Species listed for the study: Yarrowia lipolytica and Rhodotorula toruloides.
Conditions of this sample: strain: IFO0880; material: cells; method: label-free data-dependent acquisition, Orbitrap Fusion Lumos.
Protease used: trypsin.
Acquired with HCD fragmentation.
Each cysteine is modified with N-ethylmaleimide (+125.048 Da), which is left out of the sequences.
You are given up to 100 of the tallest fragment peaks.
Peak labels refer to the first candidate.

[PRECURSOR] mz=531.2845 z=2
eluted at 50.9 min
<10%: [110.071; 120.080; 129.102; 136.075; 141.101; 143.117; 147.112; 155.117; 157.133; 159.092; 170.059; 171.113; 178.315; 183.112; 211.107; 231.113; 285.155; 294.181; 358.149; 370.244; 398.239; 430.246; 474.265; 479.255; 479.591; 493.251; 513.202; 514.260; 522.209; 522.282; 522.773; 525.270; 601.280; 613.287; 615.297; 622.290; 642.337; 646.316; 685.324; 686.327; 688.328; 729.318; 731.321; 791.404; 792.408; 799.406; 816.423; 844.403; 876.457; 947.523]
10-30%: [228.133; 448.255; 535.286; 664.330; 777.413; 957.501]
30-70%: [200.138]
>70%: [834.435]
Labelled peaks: 147.112 y1 | 294.181 y2 | 448.255 y4 | 535.286 y5 | 664.330 y6 | 777.413 y7 | 834.435 y8 | 947.523 y9 | 474.265 y9^2+ | 228.133 b2 | 285.155 b3 | 398.239 b4 | 129.102 y1-H2O | 430.246 y4-H2O | 646.316 y6-H2O | 816.423 y8-H2O | 211.107 b2-NH3 | 200.138 a2 | 370.244 a4 | 522.282 prec-H2O^2+ | 522.773 prec-NH3^2+ | 143.117 internal-LG-CO | 171.113 internal-LG | 120.080 immonium F
Suggested sequence: NLGIQ[+0.9840]SPGFK
Assignment confidence: firm
Molecular formula: C48H76N12O15
Calculated monoisotopic mass: 1060.5553 Da
Error: -0.8 ppm